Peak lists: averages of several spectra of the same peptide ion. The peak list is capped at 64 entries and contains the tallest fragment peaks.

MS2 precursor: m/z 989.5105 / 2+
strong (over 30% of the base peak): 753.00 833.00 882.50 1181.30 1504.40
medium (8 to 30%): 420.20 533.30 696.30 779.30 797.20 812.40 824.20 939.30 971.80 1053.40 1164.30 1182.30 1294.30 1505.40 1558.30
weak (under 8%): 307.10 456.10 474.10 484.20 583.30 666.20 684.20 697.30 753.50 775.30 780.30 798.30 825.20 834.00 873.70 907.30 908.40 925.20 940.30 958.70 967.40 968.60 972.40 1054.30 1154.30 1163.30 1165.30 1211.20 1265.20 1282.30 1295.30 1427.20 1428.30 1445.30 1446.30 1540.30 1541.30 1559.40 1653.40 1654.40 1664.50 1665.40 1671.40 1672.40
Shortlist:
1. TIVC(cam)PLIQNDGAYLLC(cam)K [0.99]
Modifications: carbamidomethylation on C4 and carbamidomethylation on C16; Molecular formula: C87H144N22O26S2; Calculated mass: 1977.0064 Da; Share of listed intensity explained: 85%; Bond coverage: 13 of 16
Ions assigned:
- 307.10: y2
- 420.20: y3
- 456.10: b4-H2O
- 474.10: b4
- 533.30: y4
- 666.20: b6-H2O
- 684.20: b6
- 696.30: y5
- 697.30: y5 13C
- 753.00: y13^2+
- 779.30: b7-H2O
- 780.30: b7-H2O 13C
- 797.20: b7
- 798.30: b7 13C
- 824.20: y7
- 825.20: y7 13C
- 833.00: y14^2+
- 882.50: y15^2+
- 907.30: b8-H2O
- 925.20: b8
- 939.30: y8
- 940.30: y8 13C
- 1053.40: y9
- 1054.30: y9 13C
- 1154.30: b10
- 1163.30: y10-H2O
- 1164.30: y10-NH3
- 1165.30: y10-NH3 13C
- 1181.30: y10
- 1182.30: y10 13C
- 1211.20: b11
- 1282.30: b12
- 1294.30: y11
- 1295.30: y11 13C
- 1445.30: b13
- 1446.30: b13 13C
- 1504.40: y13
- 1505.40: y13 13C
- 1558.30: b14
- 1559.40: b14 13C
- 1664.50: y14
- 1665.40: y14 13C

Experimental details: Biological source: Escherichia coli. The spectra were recorded with CID fragmentation. Fragment m/z values are accurate only to about 0.5.